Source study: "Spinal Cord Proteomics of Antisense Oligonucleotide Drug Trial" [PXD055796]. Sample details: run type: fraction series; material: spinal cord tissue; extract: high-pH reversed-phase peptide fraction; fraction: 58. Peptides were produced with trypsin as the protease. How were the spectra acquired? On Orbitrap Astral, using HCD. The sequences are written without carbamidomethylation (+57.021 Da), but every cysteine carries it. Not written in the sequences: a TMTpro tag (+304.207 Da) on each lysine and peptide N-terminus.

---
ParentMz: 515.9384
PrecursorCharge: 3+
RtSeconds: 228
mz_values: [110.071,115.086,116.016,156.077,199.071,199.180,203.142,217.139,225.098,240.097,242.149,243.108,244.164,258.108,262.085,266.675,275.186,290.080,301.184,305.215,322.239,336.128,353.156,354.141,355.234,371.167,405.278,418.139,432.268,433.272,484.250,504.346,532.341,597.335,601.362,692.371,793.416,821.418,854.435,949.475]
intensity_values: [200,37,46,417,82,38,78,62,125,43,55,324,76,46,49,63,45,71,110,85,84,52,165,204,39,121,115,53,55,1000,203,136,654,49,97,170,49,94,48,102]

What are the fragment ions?
156.077,y1 +H
243.108,y2 +S
371.167,y3 +Q
484.250,y4 +I
597.335,y5 +L
854.435,y7 +EQ
433.272,b1 +Q
532.341,b2 +V
692.371,b3 +C
821.418,b4 +E
949.475,b5 +Q
225.098,y2-H2O
353.156,y3-H2O
354.141,y3-NH3
405.278,a1
504.346,a2
793.416,a4
240.097,internal EQ-H2O
242.149,internal QL
258.108,internal EQ
262.085,internal CE-CO
290.080,internal CE
355.234,internal QLI
418.139,internal CEQ
110.071,immonium H
305.215,whole tag

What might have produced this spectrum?
- QVCEQLIQSH | 0.99

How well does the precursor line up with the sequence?
The calculated m/z comes out at 515.9387, for an error of -0.5 ppm.